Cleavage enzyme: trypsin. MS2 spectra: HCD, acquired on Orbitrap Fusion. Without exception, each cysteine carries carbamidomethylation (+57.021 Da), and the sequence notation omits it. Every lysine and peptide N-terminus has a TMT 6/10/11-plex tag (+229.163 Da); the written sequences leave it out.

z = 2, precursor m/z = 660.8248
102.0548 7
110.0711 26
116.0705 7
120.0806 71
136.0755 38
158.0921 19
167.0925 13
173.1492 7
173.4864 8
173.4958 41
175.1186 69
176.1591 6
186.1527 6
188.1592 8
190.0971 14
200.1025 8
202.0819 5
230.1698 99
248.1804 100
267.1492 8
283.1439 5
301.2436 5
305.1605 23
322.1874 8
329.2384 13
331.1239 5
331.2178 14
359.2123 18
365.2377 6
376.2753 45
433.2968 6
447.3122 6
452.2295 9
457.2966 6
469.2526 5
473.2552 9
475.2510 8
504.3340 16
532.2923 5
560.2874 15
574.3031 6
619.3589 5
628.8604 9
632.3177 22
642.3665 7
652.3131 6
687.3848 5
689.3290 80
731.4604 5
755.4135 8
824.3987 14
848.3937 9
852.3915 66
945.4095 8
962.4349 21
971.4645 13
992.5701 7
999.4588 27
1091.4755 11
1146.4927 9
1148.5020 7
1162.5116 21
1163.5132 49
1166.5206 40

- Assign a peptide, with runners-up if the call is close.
  ENSEYFFR
Reliability: 0.99

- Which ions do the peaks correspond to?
  230.1698  tag ion
689.3290  b4
120.0806  imm(F)
175.1186  y1
852.3915  b5
136.0755  imm(Y)
999.4588  b6
305.1605  y2-NH3
632.3177  y4
962.4349  y7
158.0921  y1-NH3
359.2123  b1
560.2874  b3
331.2178  a1
824.3987  a5
971.4645  a6
473.2552  b2
452.2295  y3-NH3
848.3937  y6
322.1874  y2
945.4095  y7-NH3
102.0548  imm(E)
652.3131  precursor-NH3++
469.2526  y3
202.0819  internal-NS
532.2923  a3
331.1239  internal-NSE